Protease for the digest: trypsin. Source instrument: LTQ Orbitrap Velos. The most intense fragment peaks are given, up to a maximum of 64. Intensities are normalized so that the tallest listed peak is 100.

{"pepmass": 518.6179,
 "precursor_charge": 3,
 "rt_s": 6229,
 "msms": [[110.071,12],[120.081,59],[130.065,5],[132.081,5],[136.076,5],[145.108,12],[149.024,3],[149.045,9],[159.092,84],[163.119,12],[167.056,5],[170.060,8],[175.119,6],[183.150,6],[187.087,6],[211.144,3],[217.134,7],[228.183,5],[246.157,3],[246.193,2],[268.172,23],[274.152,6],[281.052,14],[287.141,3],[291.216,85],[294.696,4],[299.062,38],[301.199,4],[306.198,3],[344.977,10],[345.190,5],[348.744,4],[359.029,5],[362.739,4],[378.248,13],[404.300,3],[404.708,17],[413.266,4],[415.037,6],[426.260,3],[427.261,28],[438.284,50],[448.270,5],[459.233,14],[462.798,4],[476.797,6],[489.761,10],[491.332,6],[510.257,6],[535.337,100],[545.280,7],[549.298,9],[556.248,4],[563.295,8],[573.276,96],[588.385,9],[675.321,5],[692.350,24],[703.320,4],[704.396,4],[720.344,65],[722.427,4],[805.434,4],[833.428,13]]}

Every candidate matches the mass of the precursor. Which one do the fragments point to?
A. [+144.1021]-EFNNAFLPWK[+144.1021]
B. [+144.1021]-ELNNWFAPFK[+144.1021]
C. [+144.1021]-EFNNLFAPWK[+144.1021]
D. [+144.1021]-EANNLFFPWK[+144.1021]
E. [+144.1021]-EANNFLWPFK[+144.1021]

Pick E, [+144.1021]-EANNFLWPFK[+144.1021].

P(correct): 0.99
Fragment ions:
120.08 → imm(F)
145.11 → cleaved tag
159.09 → imm(W)
246.16 → a1
268.17 → y3++
274.15 → b1
291.22 → y1
345.19 → b2
438.28 → y2
459.23 → b3
535.34 → y3
545.28 → a4
556.25 → b4-NH3
573.28 → b4
692.35 → a5
703.32 → b5-NH3
704.40 → y4-NH3
720.34 → b5
805.43 → a6
833.43 → b6